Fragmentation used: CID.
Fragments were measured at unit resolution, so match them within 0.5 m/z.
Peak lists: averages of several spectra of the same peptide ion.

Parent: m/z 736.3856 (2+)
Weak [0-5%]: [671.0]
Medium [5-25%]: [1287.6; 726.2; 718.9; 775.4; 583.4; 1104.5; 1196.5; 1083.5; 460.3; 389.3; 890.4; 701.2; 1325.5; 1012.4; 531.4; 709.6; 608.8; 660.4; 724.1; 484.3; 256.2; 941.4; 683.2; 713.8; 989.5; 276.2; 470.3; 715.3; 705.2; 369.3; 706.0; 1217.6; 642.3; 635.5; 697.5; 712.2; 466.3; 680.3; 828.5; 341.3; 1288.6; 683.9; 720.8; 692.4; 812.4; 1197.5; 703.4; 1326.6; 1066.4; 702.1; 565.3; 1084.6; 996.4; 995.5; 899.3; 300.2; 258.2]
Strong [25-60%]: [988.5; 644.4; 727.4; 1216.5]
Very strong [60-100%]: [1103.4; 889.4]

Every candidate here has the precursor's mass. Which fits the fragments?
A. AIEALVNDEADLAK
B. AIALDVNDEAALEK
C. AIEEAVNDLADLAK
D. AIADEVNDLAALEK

Option: B; peptide: AIALDVNDEAALEK. b and y ion matches: 4 for A, 25 for B, 5 for C and 17 for D.

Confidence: 99%
Explained peaks:
- b_3, 256.2
- y_2-H2O, 258.2
- y_2, 276.2
- a_4, 341.3
- b_4, 369.3
- y_3, 389.3
- y_4, 460.3
- b_5-H2O, 466.3
- b_5, 484.3
- y_5, 531.4
- b_6-H2O, 565.3
- b_6, 583.4
- y_11 2+, 608.8
- y_6-H2O, 642.3
- y_12 2+, 644.4
- y_6, 660.4
- b_7-NH3, 680.3
- b_7, 697.5
- y_13 2+, 701.2
- precursor-H2O 2+, 727.4
- y_7, 775.4
- b_8, 812.4
- y_8, 889.4
- y_8 iso1, 890.4
- b_9, 941.4
- y_9, 988.5
- y_9 iso1, 989.5
- b_10-NH3, 995.5
- b_10, 1012.4
- b_11-NH3, 1066.4
- b_11, 1083.5
- b_11 iso1, 1084.6
- y_10, 1103.4
- y_10 iso1, 1104.5
- b_12, 1196.5
- b_12 iso1, 1197.5
- y_11, 1216.5
- y_11 iso1, 1217.6
- y_12, 1287.6
- y_12 iso1, 1288.6
- b_13, 1325.5
- b_13 iso1, 1326.6